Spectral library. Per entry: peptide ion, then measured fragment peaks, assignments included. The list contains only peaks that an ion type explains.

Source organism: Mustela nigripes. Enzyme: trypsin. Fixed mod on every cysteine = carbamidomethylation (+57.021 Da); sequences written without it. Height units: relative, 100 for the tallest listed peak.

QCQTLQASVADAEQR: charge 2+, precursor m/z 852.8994
175.119 26 y1
271.086 23 b2-H2O
272.071 25 b2-NH3
289.096 40 b2
303.177 34 y2
399.146 16 b3-H2O
400.128 15 b3-NH3
417.155 14 b3
432.224 11 y3
500.198 14 b4-H2O
501.178 35 b4-NH3
503.260 64 y4
618.283 21 y5
689.323 39 y6
788.388 30 y7
843.900 40 precursor-H2O(2+)
844.393 47 precursor-NH3(2+)
875.422 83 y8
946.459 100 y9
1056.510 14 y10-H2O
1057.504 31 y10-NH3
1074.524 83 y10
1187.595 41 y11
1288.655 49 y12
1416.704 34 y13
Reliability: 0.99

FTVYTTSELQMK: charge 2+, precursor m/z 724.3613
173.128 32 internal TV-CO
183.111 18 internal TV-H2O
201.122 35 internal TV
221.126 67 a2
231.112 87 b2-H2O
242.150 22 internal LQ
249.122 39 b2
278.152 28 y2
330.180 65 b3-H2O
406.210 18 y3
519.295 39 y4
594.284 14 b5-H2O
648.337 21 y5
735.372 38 y6
836.409 48 y7
937.448 69 y8
1082.521 25 y9-H2O
1100.519 100 y9
1199.590 36 y10
Reliability: 0.99

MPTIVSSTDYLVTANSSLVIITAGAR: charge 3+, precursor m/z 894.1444
175.119 42 y1
287.134 30 internal TAN
443.236 21 b4
475.260 37 y5
542.297 27 b5
588.345 48 y6
701.433 100 y7
799.410 21 b8-H2O
800.495 77 y8
913.585 31 y9
932.435 85 b9
974.534 31 y19-NH3(2+)
1000.597 56 y10
1087.630 53 y11
1095.498 74 b10
1201.679 88 y12
1373.755 48 y14
Reliability: 0.99

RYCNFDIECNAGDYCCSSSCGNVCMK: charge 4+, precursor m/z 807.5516
230.060 4 internal CS-H2O
243.135 3 internal IE
248.071 5 internal CS
275.080 10 internal CN
278.153 8 y2
321.069 6 internal CC
324.102 15 internal YC
346.118 7 internal CNA
371.165 4 b5(2+)
386.115 6 internal ECN-H2O
404.126 4 internal ECN
420.163 4 b6-NH3(2+)
428.677 6 b6(2+)
438.184 37 y3
475.162 3 internal ECNA
480.203 5 b3
537.255 12 y4
549.738 6 b8(2+)
594.247 14 b4
651.297 7 y5
708.320 30 y6
713.317 5 a5
722.298 15 b11(2+)
725.259 4 y12(2+)
741.312 11 b5
839.315 5 b6-NH3
856.341 100 b6
868.348 26 y7
955.379 34 y8
969.426 41 b7
1042.414 29 y9
1080.465 3 b8-H2O
1098.468 46 b8
1129.444 29 y10
1258.503 10 b9
1272.456 5 y11-NH3
1289.473 28 y11
1372.548 5 b10
1449.512 7 y12
1615.616 4 b13
Reliability: 0.99

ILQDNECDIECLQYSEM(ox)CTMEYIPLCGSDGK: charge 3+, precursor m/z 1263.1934
183.150 3 internal IP-CO
186.123 3 y2-H2O
199.181 2 a2
204.135 5 y2
211.145 2 internal IP
227.176 2 b2
242.150 3 internal LQ
319.163 3 y3
364.117 2 internal SEM(ox)
371.176 3 internal PLC
402.179 2 internal CLQ
406.194 3 y4
409.122 2 internal M(ox)CT
420.119 3 internal CGSD
463.215 12 y5
527.181 2 internal YSEM(ox)
605.232 3 y6-H2O
606.221 3 y6-NH3
623.245 15 y6
630.256 8 internal PLCGSD
696.324 3 b6-NH3
713.347 3 b6
736.328 4 y7
815.374 7 y8-H2O
833.382 100 y8
946.469 11 y9
988.401 7 b8
1084.460 3 b9-NH3
1101.488 5 b9
1109.532 7 y10
1212.526 2 b10-H2O
1238.575 5 y11
1369.625 3 y12
1370.619 3 y12 13C
1373.553 2 b11-NH3
1390.569 3 b11
1470.674 2 y13
1471.684 2 y13 13C
1472.695 2 y13 13C2
1503.652 2 b12
1631.713 3 b13
Reliability: 0.98